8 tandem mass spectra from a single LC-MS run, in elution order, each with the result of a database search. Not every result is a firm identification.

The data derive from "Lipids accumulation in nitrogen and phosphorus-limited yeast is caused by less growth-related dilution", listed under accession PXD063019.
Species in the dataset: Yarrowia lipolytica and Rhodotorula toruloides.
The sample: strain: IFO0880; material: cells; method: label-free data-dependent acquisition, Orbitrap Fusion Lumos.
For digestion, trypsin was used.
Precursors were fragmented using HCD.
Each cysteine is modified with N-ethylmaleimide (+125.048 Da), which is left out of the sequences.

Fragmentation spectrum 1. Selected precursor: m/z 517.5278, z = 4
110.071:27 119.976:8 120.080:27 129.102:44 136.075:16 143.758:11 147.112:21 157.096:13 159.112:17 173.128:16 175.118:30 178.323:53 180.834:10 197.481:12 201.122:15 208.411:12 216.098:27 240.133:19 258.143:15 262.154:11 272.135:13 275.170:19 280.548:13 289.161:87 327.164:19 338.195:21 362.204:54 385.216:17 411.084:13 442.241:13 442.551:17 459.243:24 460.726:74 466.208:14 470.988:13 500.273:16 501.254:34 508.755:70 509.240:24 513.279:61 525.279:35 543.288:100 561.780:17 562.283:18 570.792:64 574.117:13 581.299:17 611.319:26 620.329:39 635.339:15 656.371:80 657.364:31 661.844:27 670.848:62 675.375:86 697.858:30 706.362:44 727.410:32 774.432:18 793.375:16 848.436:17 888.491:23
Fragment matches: y1+ (147.112), y6+ (675.375), y6++ (338.195), y8+ (888.491), y9++ (513.279), y10++ (570.792), y11++ (620.329), y12++ (670.848), y13++ (706.362), b3+ (385.216), b4+ (442.241), b5+ (543.288), b6+ (656.371), b7+ (727.410), y1-H2O+ (129.102), y6-H2O+ (657.364), y10-H2O++ (561.780), y10-NH3++ (562.283), y11-H2O++ (611.319), y12-H2O++ (661.844), y13-NH3++ (697.858), b5-H2O+ (525.279), b11-H2O++ (581.299), int TV-CO (173.128), int TV (201.122), imm. H (110.071)
Leading candidate: RLDGTLATVDHNVPTSSRK - 99%
Precursor error: -2.3 ppm

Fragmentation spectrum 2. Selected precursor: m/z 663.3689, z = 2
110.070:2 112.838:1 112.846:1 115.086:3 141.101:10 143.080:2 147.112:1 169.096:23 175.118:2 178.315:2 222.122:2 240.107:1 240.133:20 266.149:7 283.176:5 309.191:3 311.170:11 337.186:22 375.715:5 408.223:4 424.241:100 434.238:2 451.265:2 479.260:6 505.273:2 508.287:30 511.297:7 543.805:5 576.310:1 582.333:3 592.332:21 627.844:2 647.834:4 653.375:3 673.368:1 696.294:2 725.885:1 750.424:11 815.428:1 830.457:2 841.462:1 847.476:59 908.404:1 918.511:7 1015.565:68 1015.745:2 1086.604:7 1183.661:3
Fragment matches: y1+ (175.118), y5+ (511.297), y6+ (582.333), y7+ (653.375), y8+ (750.424), y8++ (375.715), y9+ (847.476), y9++ (424.241), y10+ (918.511), y11+ (1015.565), y11++ (508.287), y12+ (1086.604), y12++ (543.805), y13+ (1183.661), y13++ (592.332), y14++ (627.844), b2+ (143.080), b3+ (240.133), b4+ (311.170), b5+ (408.223), b6+ (479.260), b7+ (576.310), b8+ (673.368), b3-H2O+ (222.122), a2+ (115.086), a4+ (283.176), a6+ (451.265), int AP-CO (141.101), int AP (169.096), int PAP (266.149), int APAP (337.186), int PAPAP (434.238), int PAPPAA (505.273)
Leading candidate: AAPAPAPPAAPAPAR - 99%
Precursor error: -1.4 ppm

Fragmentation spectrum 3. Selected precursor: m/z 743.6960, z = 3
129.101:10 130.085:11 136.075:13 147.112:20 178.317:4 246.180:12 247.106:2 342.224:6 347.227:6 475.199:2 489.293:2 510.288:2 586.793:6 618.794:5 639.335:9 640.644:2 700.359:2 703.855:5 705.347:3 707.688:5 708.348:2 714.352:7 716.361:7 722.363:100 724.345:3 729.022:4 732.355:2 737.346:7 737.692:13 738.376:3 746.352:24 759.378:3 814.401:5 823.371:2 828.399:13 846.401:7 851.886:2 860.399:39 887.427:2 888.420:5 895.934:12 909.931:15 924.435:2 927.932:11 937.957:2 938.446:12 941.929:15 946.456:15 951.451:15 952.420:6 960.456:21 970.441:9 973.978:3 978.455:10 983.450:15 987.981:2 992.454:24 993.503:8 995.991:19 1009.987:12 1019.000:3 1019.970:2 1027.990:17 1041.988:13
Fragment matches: y1+ (147.112), y2+ (246.180), y3+ (347.227), y4+ (510.288), y6+ (738.376), y9+ (993.503), y11++ (639.335), y12++ (703.855), b7+ (823.371), b8+ (952.420), b10++ (618.794), b13++ (746.352), b15++ (860.399), b16++ (941.929), b17++ (992.454), b18++ (1041.988), y1-H2O+ (129.101), y1-NH3+ (130.085), y13-H2O++ (759.378), y18-H2O++ (1027.990), b8-CH4SO+ (888.420), b13-H2O++ (737.346), b15-NH3++ (851.886), b17-H2O++ (983.450), precursor-CH4SO+++ (722.363), precursor-H2O+++ (737.692), imm. Y (136.075)
Leading candidate: RGM[+15.9949]VFSEEQRPGTPMYTVK - 90%
Precursor error: -2.5 ppm

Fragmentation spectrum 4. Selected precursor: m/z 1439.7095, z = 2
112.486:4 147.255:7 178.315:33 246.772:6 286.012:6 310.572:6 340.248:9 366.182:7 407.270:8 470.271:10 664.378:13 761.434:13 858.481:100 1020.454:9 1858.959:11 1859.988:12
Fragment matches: y4+ (470.271), y6+ (664.378), y7+ (761.434), y8+ (858.481), y20+ (1858.959), b12+ (1020.454)
Leading candidate: TNSSSSAGGLASPGLATGTSSSAAPPPPPPTR - 60% / anything else - 40%

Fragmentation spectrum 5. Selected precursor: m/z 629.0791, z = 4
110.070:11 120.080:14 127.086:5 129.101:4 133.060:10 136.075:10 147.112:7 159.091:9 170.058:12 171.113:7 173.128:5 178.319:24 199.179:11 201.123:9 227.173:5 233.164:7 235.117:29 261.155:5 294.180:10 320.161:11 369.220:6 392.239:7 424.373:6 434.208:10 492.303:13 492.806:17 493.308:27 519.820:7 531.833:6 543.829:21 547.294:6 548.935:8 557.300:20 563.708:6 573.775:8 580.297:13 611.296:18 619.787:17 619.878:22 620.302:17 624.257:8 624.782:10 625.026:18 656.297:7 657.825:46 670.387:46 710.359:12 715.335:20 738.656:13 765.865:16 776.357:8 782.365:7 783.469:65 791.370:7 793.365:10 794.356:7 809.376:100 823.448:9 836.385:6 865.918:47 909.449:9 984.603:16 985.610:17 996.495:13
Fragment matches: y1+ (147.112), y7+ (782.365), y10++ (573.775), y12++ (657.825), y13++ (715.335), y14++ (765.865), y15++ (809.376), y16++ (865.918), b5+ (557.300), b6+ (670.387), b7+ (783.469), b7++ (392.239), b9++ (492.303), y1-H2O+ (129.101), b2-NH3++ (120.080), int IS-CO (173.128), int LL-CO (199.179), int IS (201.123), int LL (227.173), imm. H (110.070)
Leading candidate: VRDSVLLISTDPAHNLSDAFSQK - 90%
Precursor error: -1.9 ppm | Protein: ATPase GET3 (FGENESH: predicted gene_6.118, A0A0K3CFQ0) | Location: 55-77 | Organism: Rhodotorula toruloides

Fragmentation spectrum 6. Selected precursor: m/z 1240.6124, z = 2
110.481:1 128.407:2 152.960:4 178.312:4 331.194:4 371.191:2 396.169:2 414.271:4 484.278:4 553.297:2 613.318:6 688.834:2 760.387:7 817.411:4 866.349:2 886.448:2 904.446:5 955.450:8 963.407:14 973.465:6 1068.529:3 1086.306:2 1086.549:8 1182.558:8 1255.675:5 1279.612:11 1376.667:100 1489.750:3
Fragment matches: y4+ (414.271), y12+ (1182.558), y13+ (1279.612), y14+ (1376.667), y14++ (688.834), y15+ (1489.750), b4+ (371.191), b5+ (484.278), b6+ (613.318), b7+ (760.387), b8+ (817.411), b9+ (904.446), b10-H2O+ (973.465), b11-H2O+ (1086.549)
Leading candidate: AEVALEFGSSLPPPPSGDAEDPVAK - 90%
Precursor error: -0.6 ppm | Protein: FACT complex subunit POB3 (FGENESH: predicted gene_14.111, A0A0K3CQE5) | Location: 142-166 | Organism: Rhodotorula toruloides

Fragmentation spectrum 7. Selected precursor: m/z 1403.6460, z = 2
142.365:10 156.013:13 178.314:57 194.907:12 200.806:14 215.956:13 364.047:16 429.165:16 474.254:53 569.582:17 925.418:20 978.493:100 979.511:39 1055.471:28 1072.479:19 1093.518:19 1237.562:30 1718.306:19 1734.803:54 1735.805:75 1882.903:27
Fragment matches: y4+ (474.254), y9+ (978.493), y10+ (1093.518), y15+ (1734.803), b8+ (925.418), b9+ (1072.479), b9-NH3+ (1055.471), y15+ 13C (1735.805)
Leading candidate: GYIWNYGAFPQTWEDPAAQHPETK - 60% / anything else - 40%

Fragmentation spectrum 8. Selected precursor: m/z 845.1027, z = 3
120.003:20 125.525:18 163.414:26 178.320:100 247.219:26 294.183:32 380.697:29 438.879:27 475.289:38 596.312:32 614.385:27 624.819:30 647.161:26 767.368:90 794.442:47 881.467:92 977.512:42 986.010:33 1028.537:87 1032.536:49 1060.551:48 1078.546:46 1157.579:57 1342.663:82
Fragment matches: y4+ (475.289), y7+ (794.442), y8+ (881.467), y9+ (1028.537), y10+ (1157.579), y12+ (1342.663), b7+ (767.368), b9+ (977.512), b10+ (1078.546), b11++ (596.312), b10-H2O+ (1060.551)
Leading candidate: THLQDATPLTLGQEFSGYVTQVK - 90%
Precursor error: +0.1 ppm